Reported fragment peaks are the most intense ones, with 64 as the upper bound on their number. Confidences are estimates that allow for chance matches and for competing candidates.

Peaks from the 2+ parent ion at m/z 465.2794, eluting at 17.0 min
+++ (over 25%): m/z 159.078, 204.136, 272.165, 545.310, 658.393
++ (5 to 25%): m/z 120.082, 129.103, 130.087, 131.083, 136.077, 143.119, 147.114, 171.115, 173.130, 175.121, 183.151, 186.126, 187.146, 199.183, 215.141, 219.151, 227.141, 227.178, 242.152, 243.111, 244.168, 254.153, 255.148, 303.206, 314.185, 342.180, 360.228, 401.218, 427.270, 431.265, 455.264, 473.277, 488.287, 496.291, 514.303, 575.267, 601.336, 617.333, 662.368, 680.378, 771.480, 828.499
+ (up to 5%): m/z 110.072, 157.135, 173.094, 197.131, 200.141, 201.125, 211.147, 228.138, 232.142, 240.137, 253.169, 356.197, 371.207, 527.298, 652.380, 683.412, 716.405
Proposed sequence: TGLLGGAGVGK (firm)
PTMs: none
Calculated mass: 928.5342 Da
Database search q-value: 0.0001
Observed mass: 928.544 Da
Residues whose order the peaks leave open: none
Matched peaks: [(129.103, "y1-18"), (130.087, "y1-17"), (131.083, "a2"), (143.119, "int GL-28"), (147.114, "y1"), (159.078, "b2"), (171.115, "int GL"), (186.126, "y2-18"), (199.183, "int LL-28"), (204.136, "y2"), (227.178, "int LL"), (228.138, "int LGG"), (243.111, "int GGAG"), (244.168, "a3"), (254.153, "b3-18"), (272.165, "b3"), (303.206, "y3"), (360.228, "y4"), (431.265, "y5"), (488.287, "y6"), (545.310, "y7"), (658.393, "y8"), (771.480, "y9"), (828.499, "y10")]

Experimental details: The protease here was trypsin. Precursors were fragmented using HCD; instrument: Orbitrap Fusion.